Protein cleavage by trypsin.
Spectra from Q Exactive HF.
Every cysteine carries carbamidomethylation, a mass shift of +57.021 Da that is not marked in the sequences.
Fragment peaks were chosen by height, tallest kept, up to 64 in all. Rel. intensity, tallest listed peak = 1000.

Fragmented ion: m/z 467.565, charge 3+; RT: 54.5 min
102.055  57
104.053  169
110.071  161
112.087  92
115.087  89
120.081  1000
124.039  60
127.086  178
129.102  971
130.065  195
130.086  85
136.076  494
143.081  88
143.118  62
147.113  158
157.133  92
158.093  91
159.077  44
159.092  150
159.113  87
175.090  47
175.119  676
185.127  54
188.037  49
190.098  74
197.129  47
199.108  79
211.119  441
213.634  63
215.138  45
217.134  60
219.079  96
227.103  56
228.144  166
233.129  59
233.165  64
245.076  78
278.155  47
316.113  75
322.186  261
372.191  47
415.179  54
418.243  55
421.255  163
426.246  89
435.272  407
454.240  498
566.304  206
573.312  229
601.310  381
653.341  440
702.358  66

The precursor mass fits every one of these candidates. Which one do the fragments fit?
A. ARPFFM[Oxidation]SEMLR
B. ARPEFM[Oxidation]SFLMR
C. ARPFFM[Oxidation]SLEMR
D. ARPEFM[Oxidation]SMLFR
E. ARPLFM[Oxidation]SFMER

(D)
Number of matched b and y ions: 2 for A, 6 for B, 2 for C, 8 for D and 2 for E.

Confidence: near certain, 99%
Marked peaks: 102.055 imm(E) | 104.053 imm(M) | 112.087 imm(R-NH3) | 120.081 imm(F) | 158.093 y1-NH3 | 175.119 y1 | 199.108 internal-PE-CO | 211.119 b2-NH3 | 219.079 internal-SM | 227.103 internal-PE | 228.144 b2 | 322.186 y2 | 418.243 y3-NH3 | 426.246 a4 | 435.272 y3 | 454.240 b4 | 566.304 y4 | 573.312 a5 | 601.310 b5 | 653.341 y5